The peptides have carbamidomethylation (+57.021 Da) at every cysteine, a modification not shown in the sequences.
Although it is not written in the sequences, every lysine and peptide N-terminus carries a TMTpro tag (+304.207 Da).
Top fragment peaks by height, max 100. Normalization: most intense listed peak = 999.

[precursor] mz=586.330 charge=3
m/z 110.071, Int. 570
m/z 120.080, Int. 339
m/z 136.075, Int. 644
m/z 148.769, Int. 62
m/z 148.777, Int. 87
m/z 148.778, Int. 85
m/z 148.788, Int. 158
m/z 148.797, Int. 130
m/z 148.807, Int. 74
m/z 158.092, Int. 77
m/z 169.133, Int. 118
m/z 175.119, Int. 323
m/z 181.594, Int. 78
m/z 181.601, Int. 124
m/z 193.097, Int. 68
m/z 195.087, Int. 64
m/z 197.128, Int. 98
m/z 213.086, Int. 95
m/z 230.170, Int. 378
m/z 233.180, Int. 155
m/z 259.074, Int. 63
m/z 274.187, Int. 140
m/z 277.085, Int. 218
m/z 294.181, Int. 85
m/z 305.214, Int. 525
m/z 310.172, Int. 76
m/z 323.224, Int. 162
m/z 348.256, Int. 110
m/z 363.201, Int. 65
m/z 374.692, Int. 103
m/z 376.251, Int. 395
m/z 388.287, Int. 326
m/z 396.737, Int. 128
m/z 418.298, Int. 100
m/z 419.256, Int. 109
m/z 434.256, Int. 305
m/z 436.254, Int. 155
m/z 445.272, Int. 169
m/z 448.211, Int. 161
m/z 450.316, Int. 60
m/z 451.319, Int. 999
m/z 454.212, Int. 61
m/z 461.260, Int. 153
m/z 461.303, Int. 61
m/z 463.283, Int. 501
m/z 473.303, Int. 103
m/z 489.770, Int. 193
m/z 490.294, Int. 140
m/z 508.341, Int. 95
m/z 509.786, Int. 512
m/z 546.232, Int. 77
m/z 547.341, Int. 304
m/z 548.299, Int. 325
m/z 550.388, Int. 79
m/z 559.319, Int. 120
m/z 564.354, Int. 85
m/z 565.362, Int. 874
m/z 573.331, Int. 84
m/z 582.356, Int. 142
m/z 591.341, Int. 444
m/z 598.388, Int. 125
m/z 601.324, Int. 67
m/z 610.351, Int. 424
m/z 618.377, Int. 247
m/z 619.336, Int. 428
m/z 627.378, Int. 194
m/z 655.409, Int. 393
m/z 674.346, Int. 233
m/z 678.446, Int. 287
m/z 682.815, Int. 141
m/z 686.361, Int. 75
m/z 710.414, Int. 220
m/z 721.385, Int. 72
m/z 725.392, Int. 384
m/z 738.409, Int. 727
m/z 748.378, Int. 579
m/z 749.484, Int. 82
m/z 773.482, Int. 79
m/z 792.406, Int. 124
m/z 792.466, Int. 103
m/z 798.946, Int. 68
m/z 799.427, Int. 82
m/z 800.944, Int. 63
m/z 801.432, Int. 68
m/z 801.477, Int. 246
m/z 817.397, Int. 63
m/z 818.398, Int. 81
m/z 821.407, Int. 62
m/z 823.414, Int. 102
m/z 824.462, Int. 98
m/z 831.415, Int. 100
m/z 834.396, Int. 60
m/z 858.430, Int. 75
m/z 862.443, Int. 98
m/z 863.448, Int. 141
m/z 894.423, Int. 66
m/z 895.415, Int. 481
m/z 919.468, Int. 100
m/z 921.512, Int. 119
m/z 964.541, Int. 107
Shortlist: {"NEAEM[Oxidation]LAINK": 0.99}
Modifications: oxidation on M5
Elemental formula: C63[13C]14H131N15[15N]4O24S
Calculated monoisotopic mass: 1755.9686 Da
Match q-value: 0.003
Protein's organism: Mus musculus
Precursor neutral mass: 1755.968 Da
Marked peaks: 305.21 whole tag, 419.26 b_1, 451.32 y_1, 548.30 b_2, 565.36 y_2, 591.34 a_3, 601.32 b_3-H2O, 619.34 b_3, 678.45 y_3, 748.38 b_4, 749.48 y_4, 831.42 b_5-CH4SO, 895.42 b_5
Likely interfering peptide: ASFQPPVCNK, charge 3, m/z 586.00; its peaks: 463.28 b_2, 610.35 b_3, 725.39 y_3, 738.41 b_4, 824.46 y_4, 921.51 y_5

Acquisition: Biological source: Mus musculus. Sample details: material: liver; mixed channels: liver from 8 mouse strains (129S1/SvImJ, A/J, C57BL/6J, CAST/EiJ, NOD/ShiLtJ, NZO/HlLtJ, PWK/PhJ, WSB/EiJ). Peptides were generated by digestion with trypsin. MS instrument: Orbitrap Eclipse | fragmentation: HCD.